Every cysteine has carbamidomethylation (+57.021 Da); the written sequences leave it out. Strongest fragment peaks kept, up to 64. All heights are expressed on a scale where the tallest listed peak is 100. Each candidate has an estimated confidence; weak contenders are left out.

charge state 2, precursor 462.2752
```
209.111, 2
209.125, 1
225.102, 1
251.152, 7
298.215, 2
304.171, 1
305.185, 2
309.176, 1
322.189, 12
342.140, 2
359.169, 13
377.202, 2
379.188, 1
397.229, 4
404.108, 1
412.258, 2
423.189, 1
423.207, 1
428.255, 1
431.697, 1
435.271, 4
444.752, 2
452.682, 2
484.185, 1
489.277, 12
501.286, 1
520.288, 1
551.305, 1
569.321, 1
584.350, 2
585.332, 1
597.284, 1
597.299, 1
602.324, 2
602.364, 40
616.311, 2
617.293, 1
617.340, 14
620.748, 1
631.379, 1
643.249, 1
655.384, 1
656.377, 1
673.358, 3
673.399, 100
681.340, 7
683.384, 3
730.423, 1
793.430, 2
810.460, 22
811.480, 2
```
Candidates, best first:
  LHALLNSR (98%)
Chemical formula: C40H70N14O11 | Error: +1.1 ppm | Backbone bonds with an ion: 4 of 7 | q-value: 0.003 | Precursor neutral mass: 922.536 Da | Residues the ladder does not order: L5-R8
Fragment matches:
  489.277 y4
  602.364 y5 +L
  673.399 y6 +A
  810.460 y7 +H
  251.152 b2 +LH
  322.189 b3 +A
  435.271 b4 +L
  359.169 y3-NH3
  584.350 y5-H2O
  585.332 y5-NH3
  655.384 y6-H2O
  656.377 y6-NH3
  793.430 y7-NH3
  304.171 b3-H2O
  298.215 int. ALL
  412.258 int. ALLN

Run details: The sample was digested using trypsin. Analysis was carried out on timsTOF Pro.